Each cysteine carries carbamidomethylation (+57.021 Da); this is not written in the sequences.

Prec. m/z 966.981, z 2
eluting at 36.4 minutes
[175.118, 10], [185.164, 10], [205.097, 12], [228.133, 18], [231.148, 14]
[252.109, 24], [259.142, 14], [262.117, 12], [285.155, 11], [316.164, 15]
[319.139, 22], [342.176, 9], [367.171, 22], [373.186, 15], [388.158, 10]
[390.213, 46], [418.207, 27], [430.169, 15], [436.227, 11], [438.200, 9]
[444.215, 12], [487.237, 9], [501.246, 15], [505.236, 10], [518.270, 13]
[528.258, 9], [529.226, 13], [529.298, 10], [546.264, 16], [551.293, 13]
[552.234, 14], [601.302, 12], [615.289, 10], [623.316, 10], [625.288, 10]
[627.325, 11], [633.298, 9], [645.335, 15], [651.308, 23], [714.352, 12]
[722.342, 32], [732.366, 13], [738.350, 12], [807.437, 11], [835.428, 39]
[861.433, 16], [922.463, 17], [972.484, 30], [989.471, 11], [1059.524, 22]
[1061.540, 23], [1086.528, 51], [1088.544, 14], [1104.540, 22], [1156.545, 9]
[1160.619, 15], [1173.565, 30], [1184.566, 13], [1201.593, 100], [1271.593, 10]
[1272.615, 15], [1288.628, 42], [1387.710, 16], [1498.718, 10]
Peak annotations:
ion	m/z
y3	367.171
y5	551.293
y10	1104.540
y11	1201.593
y11^2+	601.302
y12	1288.628
b2	205.097
b3	262.117
b4	319.139
b5	418.207
b6	546.264
b7	645.335
b8	732.366
y9-18	989.471
y10-18	1086.528
y11-17	1184.566
y12-17	1271.593
y14-17	1498.718
b6-18	528.258
b7-18	627.325
b8-18	714.352
a5	390.213
a6	518.270
internal VQ	228.133
internal HN	252.109
internal GVQ	285.155
internal GGVQ	342.176
internal AIHN	436.227
internal PPNE	438.200
internal PNENVA	625.288
internal PPNENV	651.308
Peptide: GFGGVQVSPPNENVAIHNP
Match confidence: 0.99
Modified residues: none | Chemical formula: C85H129N25O27 | Intensity explained: 55% | Cleavages seen: 10 of 18 | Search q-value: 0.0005 | Residues the ladder does not order: G1-F2, P10-V14, A15-I16, H17-P19

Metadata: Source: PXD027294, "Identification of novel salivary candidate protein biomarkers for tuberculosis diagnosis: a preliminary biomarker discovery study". Organism: Homo sapiens. The protease here was trypsin. Spectra from Q Exactive, fragmentation method HCD.